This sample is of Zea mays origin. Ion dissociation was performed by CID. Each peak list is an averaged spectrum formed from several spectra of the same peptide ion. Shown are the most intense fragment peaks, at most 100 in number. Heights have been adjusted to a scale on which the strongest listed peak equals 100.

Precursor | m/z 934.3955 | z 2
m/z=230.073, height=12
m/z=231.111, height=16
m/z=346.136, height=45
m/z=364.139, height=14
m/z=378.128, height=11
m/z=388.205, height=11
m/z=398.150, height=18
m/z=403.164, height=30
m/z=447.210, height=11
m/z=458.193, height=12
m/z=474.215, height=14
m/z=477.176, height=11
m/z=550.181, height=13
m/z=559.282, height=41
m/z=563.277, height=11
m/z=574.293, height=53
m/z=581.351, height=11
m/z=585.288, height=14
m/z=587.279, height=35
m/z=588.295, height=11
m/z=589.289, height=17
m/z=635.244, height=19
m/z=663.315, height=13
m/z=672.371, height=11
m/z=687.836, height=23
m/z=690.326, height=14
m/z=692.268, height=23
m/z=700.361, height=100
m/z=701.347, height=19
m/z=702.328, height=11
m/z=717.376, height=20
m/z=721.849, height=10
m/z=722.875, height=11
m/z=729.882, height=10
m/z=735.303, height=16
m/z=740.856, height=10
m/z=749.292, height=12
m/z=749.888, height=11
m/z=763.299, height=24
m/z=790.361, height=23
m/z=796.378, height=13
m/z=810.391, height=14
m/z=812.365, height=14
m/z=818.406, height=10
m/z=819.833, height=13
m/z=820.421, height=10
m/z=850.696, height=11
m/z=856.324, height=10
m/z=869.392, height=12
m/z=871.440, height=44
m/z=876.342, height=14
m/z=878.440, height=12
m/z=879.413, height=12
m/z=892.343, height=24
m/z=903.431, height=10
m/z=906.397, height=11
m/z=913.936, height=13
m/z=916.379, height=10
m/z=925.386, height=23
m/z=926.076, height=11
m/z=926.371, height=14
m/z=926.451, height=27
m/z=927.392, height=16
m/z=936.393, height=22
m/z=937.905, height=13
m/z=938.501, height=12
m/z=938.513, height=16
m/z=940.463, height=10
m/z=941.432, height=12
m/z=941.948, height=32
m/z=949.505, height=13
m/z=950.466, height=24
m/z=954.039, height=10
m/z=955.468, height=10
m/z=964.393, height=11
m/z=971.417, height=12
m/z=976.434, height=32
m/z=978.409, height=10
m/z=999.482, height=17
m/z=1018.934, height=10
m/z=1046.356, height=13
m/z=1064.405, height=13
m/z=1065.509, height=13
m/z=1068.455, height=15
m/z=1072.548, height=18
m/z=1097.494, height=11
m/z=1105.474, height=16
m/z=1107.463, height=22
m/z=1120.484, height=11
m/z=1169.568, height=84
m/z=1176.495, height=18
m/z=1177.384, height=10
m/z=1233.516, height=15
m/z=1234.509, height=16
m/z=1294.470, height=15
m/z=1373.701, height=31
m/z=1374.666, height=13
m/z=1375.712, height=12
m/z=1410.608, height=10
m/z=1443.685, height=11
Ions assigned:
574.293,y5
790.361,y7
976.434,y9
1105.474,y10
1176.495,y11
1233.516,y12
231.111,b2
346.136,b3
477.176,b4
635.244,b6
692.268,b7
763.299,b8
892.343,b9
1294.470,b13
876.342,y17-NH3++
735.303,a8
925.386,parent-H2O++
1234.509,y12 13C
What it could be:
- VMDMGTGAEADTDPWGSK (confidence 0.99)
Mods: none
Chemical formula: C77H118N20O30S2
Calculated monoisotopic mass: 1866.7764 Da
Explained intensity: 23%
Bonds covered: 9 of 17
Order not shown by the fragments: V1-M2, G5-T6, A10-D11, T12-D13, P14-K18